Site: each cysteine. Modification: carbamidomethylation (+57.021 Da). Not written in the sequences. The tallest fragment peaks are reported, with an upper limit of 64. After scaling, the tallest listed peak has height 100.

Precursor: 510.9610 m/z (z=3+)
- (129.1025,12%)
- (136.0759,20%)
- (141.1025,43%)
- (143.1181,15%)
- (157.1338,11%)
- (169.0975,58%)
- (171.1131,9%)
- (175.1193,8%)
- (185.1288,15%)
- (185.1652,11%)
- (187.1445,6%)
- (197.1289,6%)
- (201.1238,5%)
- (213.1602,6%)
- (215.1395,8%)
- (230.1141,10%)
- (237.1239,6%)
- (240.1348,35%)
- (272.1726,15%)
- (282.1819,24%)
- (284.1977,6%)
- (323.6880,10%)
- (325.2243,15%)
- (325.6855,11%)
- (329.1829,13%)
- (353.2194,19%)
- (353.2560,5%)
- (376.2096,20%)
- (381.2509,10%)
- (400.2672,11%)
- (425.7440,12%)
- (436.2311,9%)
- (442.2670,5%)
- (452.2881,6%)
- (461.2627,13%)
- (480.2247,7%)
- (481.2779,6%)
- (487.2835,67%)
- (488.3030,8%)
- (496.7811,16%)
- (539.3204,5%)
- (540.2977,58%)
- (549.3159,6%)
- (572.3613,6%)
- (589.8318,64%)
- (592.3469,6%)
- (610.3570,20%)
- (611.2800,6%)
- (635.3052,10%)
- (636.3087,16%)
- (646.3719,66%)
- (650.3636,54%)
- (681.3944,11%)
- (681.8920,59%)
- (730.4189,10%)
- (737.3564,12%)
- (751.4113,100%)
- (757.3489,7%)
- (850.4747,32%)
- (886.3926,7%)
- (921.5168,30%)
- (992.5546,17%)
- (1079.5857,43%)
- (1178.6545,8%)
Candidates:
#1 APALVSAAVTYSKPR: 99%
Mods: none | Precursor error: +3.0 ppm | Bonds covered: 13 of 14 | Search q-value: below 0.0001 | Neutral mass: 1529.861 Da | Stretches of unproven order: Y11-S12
What each peak is: 175.1193: y1 | 272.1726: y2 | 400.2672: y3 | 650.3636: y5 | 325.6855: y5 2+ | 751.4113: y6 | 376.2096: y6 2+ | 850.4747: y7 | 425.7440: y7 2+ | 921.5168: y8 | 461.2627: y8 2+ | 992.5546: y9 | 496.7811: y9 2+ | 1079.5857: y10 | 540.2977: y10 2+ | 1178.6545: y11 | 589.8318: y11 2+ | 646.3719: y12 2+ | 681.8920: y13 2+ | 730.4189: y14 2+ | 487.2835: y14 3+ | 169.0975: b2 | 240.1348: b3 | 353.2194: b4 | 452.2881: b5 | 539.3204: b6 | 610.3570: b7 | 681.3944: b8 | 592.3469: b7-H2O | 141.1025: a2 | 325.2243: a4 | 143.1181: AV-CO internal | 157.1338: AL-CO internal | 171.1131: AV internal | 185.1288: AL internal | 185.1652: LV-CO internal | 201.1238: VT internal | 213.1602: LV internal | 230.1141: SAA internal | 282.1819: PAL internal | 284.1977: ALV internal | 329.1829: VSAA internal | 381.2509: PALV internal | 136.0759: Y immonium
Probable second peptide in the scan: QDRDLEEPINFR, 3+, precursor 511.26. Ions: 436.2311: y3 | 549.3159: y4 | 757.3489: b6 | 886.3926: b7

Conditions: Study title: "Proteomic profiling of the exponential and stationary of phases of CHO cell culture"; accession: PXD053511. The sample analysed here came from Cricetulus griseus. Sample details: strain: CHO-K1GS (non-antibody producing); material: cell pellet; medium: CD FortiCHO with 4 mM L-glutamine; treatment: cycloheximide before harvest; dose: 100 µg/ml for 5 min; time: 96 h (exponential phase). Digestion: trypsin. MS2 spectra: HCD, acquired on Orbitrap Eclipse.